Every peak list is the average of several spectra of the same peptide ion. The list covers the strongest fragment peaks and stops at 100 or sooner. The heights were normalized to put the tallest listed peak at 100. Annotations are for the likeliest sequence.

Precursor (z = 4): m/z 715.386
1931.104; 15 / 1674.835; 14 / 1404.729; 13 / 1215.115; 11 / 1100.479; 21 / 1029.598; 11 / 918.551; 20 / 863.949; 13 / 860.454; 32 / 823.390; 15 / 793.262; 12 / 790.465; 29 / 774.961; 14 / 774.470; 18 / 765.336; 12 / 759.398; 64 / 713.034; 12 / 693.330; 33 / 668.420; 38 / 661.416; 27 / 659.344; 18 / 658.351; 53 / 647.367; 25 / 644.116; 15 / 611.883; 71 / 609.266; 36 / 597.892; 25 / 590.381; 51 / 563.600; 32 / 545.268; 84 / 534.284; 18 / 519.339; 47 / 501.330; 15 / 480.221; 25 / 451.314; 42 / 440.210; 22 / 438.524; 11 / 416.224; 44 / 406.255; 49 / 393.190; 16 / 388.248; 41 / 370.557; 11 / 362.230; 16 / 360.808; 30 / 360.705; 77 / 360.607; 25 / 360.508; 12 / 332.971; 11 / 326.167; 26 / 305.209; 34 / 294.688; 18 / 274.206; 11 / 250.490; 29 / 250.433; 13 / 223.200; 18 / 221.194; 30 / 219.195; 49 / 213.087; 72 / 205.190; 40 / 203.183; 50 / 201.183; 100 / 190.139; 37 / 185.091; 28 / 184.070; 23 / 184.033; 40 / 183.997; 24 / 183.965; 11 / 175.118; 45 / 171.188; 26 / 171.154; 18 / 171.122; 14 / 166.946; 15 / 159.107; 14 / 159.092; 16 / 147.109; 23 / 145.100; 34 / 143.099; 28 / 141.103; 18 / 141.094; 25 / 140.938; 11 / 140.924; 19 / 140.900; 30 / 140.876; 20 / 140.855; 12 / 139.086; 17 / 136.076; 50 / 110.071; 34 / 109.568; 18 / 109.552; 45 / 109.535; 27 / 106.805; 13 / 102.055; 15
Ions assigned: 175.118 y1; 393.190 y3; 480.221 y4; 609.266 y5; 823.390 y7; 406.255 b1; 519.339 b2; 590.381 b3; 661.416 b4; 790.465 b5; 611.883 b6++; 668.420 b7++; 774.470 b9++; 416.224 y4-CH4SO; 545.268 y5-CH4SO; 658.351 y6-CH4SO; 759.398 y7-CH4SO; 860.454 y8-CH4SO; 501.330 b2-H2O; 102.055 Imm-E; 305.209 whole tag; 659.344 y6-CH4SO isotope; 774.961 b9++ isotope
Top candidate: (+304.21)-TIAAEK(+304.21)LPDLNC(+57.02)TTIESAM(+15.99)R
Assignment confidence: 99%
Theoretical neutral mass: 2857.5139 Da
Bonds covered: 13 of 19

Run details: Sample origin: Arabidopsis thaliana. Ions fragmented via HCD.